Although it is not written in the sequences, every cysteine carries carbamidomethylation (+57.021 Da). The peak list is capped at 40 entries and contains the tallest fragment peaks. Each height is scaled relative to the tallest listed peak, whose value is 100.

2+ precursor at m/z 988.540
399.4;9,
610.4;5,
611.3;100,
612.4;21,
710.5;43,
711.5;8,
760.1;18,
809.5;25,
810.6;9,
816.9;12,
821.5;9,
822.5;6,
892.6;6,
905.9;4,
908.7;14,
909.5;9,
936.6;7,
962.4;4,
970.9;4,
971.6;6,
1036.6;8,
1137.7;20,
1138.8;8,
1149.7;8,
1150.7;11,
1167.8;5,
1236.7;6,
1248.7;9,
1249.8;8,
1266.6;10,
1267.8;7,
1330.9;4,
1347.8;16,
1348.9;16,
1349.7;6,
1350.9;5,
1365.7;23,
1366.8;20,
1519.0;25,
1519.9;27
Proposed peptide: EQSLPANVTQVVVPDTLR(+10)
Estimated confidence: 0.99
PTMs: a heavy SILAC label on R18 | Explained intensity: 91% | Cleavages seen: 10 of 17 | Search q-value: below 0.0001
Annotation: y3+ at 399.4 | y5+ at 611.3 | y6+ at 710.5 | y7+ at 809.5 | y8+ at 908.7 | y9+ at 1036.6 | y10+ at 1137.7 | y11+ at 1236.7 | y14+ at 1519.0 | y14++ at 760.1 | y15++ at 816.9 | b11+ at 1167.8 | b12+ at 1266.6 | b13+ at 1365.7 | b8-H2O+ at 821.5 | b11-H2O+ at 1149.7 | b11-NH3+ at 1150.7 | b12-H2O+ at 1248.7 | b13-H2O+ at 1347.8 | b13-NH3+ at 1348.9 | y5+ 13C at 612.4 | y6+ 13C at 711.5 | y7+ 13C at 810.6 | y8+ 13C at 909.5 | y10+ 13C at 1138.8 | b12-H2O+ 13C at 1249.8 | b12+ 13C at 1267.8 | b13-NH3+ 13C at 1349.7 | b13+ 13C at 1366.8 | y14+ 13C at 1519.9

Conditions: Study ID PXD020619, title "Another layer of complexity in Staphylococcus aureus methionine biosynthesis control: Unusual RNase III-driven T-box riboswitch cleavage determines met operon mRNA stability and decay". This one is from Staphylococcus aureus subsp. aureus str. Newman. Protein digestion was performed with trypsin. Fragmentation: CID. Fragment tolerance: 0.5 m/z.